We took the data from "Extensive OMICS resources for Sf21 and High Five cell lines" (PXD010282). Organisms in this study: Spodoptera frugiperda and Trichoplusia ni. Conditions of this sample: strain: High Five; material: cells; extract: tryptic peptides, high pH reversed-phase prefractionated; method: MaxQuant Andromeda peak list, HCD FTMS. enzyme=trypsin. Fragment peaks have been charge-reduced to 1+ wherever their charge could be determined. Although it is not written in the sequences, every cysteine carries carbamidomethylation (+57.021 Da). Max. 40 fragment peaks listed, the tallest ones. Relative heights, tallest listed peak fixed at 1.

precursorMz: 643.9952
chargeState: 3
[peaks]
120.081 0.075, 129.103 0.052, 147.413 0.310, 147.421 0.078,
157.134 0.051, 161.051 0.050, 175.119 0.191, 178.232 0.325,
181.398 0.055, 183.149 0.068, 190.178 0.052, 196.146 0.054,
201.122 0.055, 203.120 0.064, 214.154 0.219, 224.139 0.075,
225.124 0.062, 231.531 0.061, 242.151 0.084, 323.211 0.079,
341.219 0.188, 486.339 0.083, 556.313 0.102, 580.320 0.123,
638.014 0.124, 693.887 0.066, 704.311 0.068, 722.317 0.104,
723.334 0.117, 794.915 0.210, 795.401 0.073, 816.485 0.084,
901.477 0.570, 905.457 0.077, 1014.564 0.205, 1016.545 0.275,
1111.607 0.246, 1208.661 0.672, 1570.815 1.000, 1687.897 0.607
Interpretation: FMQSEVPPLGDQDVLVR (0.90)
Modifications: none
Chemical formula: C85H136N22O27S
Calculated mass: 1928.9666 Da
Mass error: -1.5 ppm
Share of listed intensity explained: 33%
Bond coverage: 6 of 16
Protein: Enoyl-[acyl-carrier-protein] reductase, mitochondrial (LOC113500303, A0A7E5W9G5)
Position in protein: 50-66
Taxon: Trichoplusia ni
Residues whose order the peaks leave open: F1-V6, G10-D13, V14-V16
Fragment annotation: 120.081 -> F immonium, 175.119 -> y1, 486.339 -> y4, 556.313 -> y10++, 704.311 -> b6-H2O, 722.317 -> b6, 901.477 -> y8, 1014.564 -> y9, 1111.607 -> y10, 1208.661 -> y11